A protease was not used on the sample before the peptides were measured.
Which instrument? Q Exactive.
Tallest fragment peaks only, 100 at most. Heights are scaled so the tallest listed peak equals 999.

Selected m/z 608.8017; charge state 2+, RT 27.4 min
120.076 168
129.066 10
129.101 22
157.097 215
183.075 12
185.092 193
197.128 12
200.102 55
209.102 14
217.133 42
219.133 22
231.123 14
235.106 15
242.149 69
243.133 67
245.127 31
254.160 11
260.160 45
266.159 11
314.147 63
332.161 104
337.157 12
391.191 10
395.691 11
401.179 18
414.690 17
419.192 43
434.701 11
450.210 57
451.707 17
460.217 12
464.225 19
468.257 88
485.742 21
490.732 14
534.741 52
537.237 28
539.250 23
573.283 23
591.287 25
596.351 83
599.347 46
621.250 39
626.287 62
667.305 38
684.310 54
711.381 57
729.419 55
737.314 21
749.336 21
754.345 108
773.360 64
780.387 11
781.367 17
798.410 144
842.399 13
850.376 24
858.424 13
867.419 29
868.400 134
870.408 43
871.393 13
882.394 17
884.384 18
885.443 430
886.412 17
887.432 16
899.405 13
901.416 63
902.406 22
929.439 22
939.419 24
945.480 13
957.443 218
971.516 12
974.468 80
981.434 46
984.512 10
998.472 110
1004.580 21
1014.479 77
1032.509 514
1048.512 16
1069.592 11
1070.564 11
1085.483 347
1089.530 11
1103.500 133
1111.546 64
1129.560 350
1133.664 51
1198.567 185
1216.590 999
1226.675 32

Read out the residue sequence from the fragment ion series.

The neutral mass of the precursor (m/z 608.8017, 2+) is 1215.589 Da.

y ions, from the C-terminus, starting at water plus a proton (19.018):
y2 260.160: +241.142 = a mass that would fit L/I + Q
y4 468.257: +208.097 = a mass that would fit A + H
y5 596.351: +128.094 = K
y6 711.381: +115.030 = D
y7 798.410: +87.029 = S
y8 885.443: +87.033 = S
y9 1032.509: +147.066 = F
y10 1129.560: +97.051 = P
From the final y ion to the full peptide (MH+): 87.04 = S

b series, N-terminal end first, starting from the mass of a proton (1.007):
b2 185.092: +184.085 = a mass that would fit P + S
b3 332.161: +147.069 = F
b4 419.192: +87.031 = S
b6 621.250: +202.058 = a mass that would fit A + M, or C + V, or D + S
b8 886.412: +265.162 = a mass that would fit H + K
b9 957.443: +71.031 = A
Whole peptide (MH+, less water) minus the last b ion: 241.14 = a mass that would fit L/I + Q

The complement of y 468.257 lies 137.07 from b 886.412: H

From these steps alone: SPFSSDKHA{241.142}.

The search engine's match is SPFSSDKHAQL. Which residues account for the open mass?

Gap 241.142 -> QL (241.143)
Its calculated mass is 1215.588 Da, and the precursor gives 1215.589.

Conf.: 0.99
Ions assigned: 157.097 is a2, 185.092 is b2, 200.102 is AQ internal, 209.102 is HA internal, 217.133 is PF-CO internal, 235.106 is FS internal, 242.149 is y2-H2O, 243.133 is y2-NH3, 245.127 is PF internal, 260.160 is y2, 266.159 is KH internal, 314.147 is b3-H2O, 332.161 is b3, 391.191 is y7-NH3^2, 401.179 is b4-H2O, 419.192 is b4, 434.701 is b8-H2O^2, 468.257 is y4, 534.741 is b10-NH3^2, 596.351 is y5, 621.250 is b6, 711.381 is y6, 798.410 is y7, 868.400 is b8-H2O, 885.443 is y8, 886.412 is b8, 957.443 is b9, 1032.509 is y9, 1111.546 is y10-H2O, 1129.560 is y10, 1216.590 is prec